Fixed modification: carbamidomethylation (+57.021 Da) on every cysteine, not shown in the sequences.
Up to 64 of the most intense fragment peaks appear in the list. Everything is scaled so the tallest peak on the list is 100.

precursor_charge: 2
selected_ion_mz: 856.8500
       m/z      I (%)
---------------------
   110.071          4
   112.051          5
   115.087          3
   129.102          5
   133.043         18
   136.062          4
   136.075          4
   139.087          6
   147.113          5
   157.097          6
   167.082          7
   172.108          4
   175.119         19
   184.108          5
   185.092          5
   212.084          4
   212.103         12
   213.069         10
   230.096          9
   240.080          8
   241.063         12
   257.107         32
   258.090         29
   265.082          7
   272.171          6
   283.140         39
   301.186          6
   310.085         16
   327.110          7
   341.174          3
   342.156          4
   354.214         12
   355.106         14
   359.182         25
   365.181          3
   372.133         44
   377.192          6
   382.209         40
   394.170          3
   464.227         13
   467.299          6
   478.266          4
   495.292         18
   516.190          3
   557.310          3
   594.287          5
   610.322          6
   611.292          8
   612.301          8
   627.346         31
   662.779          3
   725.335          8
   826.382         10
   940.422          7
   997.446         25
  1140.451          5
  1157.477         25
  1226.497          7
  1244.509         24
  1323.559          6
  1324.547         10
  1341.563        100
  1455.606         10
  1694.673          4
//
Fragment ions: 133.04 -> a1, 157.10 -> internal-PS-CO, 167.08 -> internal-PS-H2O, 175.12 -> y1, 184.11 -> internal-PN-CO, 185.09 -> internal-PS, 212.10 -> internal-PN, 230.10 -> a2, 240.08 -> b2-H2O, 258.09 -> b2, 355.11 -> b3-NH3, 359.18 -> y2-H2O, 372.13 -> b3, 377.19 -> y2, 464.23 -> y3, 516.19 -> internal-PSCGN, 611.29 -> y4, 725.34 -> y5, 826.38 -> y6, 940.42 -> y7, 997.45 -> y8, 1140.45 -> y9-NH3, 1157.48 -> y9, 1226.50 -> y10-H2O, 1244.51 -> y10, 1323.56 -> y11-H2O, 1341.56 -> y11, 1455.61 -> y12
Ranking:
* CPNPSCGNTNFSW(ox)R: 90%
Molecular formula: C70H101N23O24S2
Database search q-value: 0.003
Residues whose order the peaks leave open: C1-P2

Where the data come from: The study's record names Spodoptera frugiperda and Trichoplusia ni. Sample conditions: strain: Sf21; material: cells; extract: tryptic peptides, high pH reversed-phase prefractionated; method: MaxQuant Andromeda peak list, HCD FTMS. Protein digestion was performed with trypsin. Fragment peaks have been charge-reduced to 1+ wherever their charge could be determined.